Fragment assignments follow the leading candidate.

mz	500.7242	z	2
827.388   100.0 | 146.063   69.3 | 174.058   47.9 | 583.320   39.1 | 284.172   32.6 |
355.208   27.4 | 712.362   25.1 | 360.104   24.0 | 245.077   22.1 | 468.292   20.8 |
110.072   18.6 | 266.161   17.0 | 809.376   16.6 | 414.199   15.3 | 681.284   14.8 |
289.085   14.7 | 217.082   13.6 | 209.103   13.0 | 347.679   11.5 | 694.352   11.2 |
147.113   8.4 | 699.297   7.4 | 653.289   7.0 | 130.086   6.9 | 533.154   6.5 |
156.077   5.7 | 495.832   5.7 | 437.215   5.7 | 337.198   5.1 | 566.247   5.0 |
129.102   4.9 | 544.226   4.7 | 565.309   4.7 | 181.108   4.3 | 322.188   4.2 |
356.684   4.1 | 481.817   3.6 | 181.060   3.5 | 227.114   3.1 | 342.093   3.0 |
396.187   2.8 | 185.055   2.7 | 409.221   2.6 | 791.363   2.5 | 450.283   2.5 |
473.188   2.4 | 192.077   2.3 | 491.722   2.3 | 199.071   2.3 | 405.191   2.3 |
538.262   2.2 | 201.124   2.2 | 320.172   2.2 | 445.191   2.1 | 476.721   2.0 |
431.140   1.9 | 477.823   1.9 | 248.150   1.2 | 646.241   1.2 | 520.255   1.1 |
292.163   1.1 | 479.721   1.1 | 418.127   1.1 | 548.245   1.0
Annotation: 147.11 (y1+) | 284.17 (y2+) | 355.21 (y3+) | 468.29 (y4+) | 583.32 (y5+) | 292.16 (y5++) | 712.36 (y6+) | 356.68 (y6++) | 827.39 (y7+) | 414.20 (y7++) | 174.06 (b1+) | 289.09 (b2+) | 418.13 (b3+) | 533.15 (b4+) | 646.24 (b5+) | 129.10 (y1-H2O+) | 130.09 (y1-NH3+) | 266.16 (y2-H2O+) | 337.20 (y3-H2O+) | 450.28 (y4-H2O+) | 565.31 (y5-H2O+) | 694.35 (y6-H2O+) | 347.68 (y6-H2O++) | 809.38 (y7-H2O+) | 405.19 (y7-H2O++) | 146.06 (a1+) | 491.72 (parent-H2O++) | 181.11 (int AH-CO) | 209.10 (int AH) | 217.08 (int DE-CO) | 245.08 (int DE) | 322.19 (int IAH) | 342.09 (int DED-H2O) | 360.10 (int DED) | 437.22 (int DIAH) | 473.19 (int DEDI) | 110.07 (imm. H)
Best candidate: [Acetyl]-MDEDIAHK 0.99
Bonds covered: 7 of 7
Order not fixed by the main ion series: none

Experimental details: The sample was sourced from Homo sapiens. Which fragmentation method? HCD.